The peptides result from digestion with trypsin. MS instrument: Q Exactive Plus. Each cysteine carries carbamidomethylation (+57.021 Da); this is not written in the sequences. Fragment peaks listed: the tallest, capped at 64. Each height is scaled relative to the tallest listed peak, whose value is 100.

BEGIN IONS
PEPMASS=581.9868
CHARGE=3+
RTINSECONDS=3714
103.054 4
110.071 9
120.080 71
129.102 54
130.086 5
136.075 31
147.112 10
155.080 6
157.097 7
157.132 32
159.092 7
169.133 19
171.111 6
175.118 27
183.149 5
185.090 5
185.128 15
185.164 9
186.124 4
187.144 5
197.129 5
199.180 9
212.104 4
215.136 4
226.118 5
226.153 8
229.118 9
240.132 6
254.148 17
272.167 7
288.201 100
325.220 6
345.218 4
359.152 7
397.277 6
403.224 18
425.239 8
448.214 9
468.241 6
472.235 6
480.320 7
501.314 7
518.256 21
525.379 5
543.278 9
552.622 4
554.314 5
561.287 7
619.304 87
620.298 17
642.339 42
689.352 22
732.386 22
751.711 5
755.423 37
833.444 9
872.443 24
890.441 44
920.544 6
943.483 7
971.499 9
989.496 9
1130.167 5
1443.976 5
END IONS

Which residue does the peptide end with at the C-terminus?
R (arginine).

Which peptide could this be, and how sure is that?
DDKIAVLVGTITDDLR [firm]

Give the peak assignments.
288.201 -> y2, 619.304 -> y5, 129.102 -> int. VG-CO, 890.441 -> y8, 642.339 -> b6, 755.423 -> b7, 157.132 -> int. IA-CO, 175.118 -> y1, 872.443 -> y8-H2O, 732.386 -> y6, 518.256 -> y4, 403.224 -> y3, 185.128 -> int. IA, 833.444 -> y7, 543.278 -> b5, 229.118 -> int. DL, 971.499 -> y9-H2O, 157.097 -> int. VG, 359.152 -> b3, 472.235 -> b4, 171.111 -> int. AV, 397.277 -> int. IAVL, 554.314 -> b11-H2O 2+, 187.144 -> int. TI-CO, 215.136 -> int. TI

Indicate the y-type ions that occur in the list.
y1, y2, y3, y4, y5, y6, y7 and y8.

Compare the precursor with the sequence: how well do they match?
Against the calculated m/z of 581.9878, the error is -1.6 ppm.

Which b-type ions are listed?
b3, b4, b5, b6 and b7.